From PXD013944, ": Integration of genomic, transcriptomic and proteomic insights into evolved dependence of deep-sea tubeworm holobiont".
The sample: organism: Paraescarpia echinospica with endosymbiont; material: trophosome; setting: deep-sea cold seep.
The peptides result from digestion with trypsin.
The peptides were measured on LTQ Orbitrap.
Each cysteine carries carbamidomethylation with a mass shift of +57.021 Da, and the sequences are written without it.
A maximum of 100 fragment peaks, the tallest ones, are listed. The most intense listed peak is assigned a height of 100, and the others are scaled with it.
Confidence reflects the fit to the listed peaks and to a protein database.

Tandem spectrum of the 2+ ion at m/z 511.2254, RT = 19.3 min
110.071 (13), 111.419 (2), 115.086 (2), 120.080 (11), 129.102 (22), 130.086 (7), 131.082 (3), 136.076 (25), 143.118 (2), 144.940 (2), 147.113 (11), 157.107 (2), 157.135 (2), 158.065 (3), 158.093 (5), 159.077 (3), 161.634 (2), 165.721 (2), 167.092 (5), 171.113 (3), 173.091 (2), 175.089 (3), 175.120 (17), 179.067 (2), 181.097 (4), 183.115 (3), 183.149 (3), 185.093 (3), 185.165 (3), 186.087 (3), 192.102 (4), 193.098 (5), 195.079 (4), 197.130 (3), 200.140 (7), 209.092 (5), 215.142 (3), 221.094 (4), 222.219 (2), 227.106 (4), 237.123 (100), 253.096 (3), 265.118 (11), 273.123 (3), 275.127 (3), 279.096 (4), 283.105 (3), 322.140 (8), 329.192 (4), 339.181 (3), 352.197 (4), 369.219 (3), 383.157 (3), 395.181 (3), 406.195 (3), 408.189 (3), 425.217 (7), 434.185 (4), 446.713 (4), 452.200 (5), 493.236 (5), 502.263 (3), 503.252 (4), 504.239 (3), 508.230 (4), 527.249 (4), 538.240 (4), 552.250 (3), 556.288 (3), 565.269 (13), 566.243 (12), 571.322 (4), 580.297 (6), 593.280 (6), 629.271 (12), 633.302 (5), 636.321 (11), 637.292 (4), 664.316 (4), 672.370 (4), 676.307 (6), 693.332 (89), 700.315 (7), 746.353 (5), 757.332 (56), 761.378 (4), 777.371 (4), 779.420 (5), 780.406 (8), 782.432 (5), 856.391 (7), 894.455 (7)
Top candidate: TYGAGM(ox)YSR (99%)
Modified residues: oxidation on M6 | Chemical formula: C43H64N12O15S | Theoretical neutral mass: 1020.4335 Da | Mass error: +2.7 ppm | Explained intensity: 48% | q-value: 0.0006 | Observed mass: 1020.436 Da
Identified fragments:
mz,ion
237.12,a2
693.33,y7-CH4SO
757.33,y7
136.08,immonium Y
175.12,y1
629.27,y5
265.12,b2
322.14,b3
700.32,y6
425.22,y3
158.09,y1-NH3
408.19,y3-NH3
186.09,int. GAG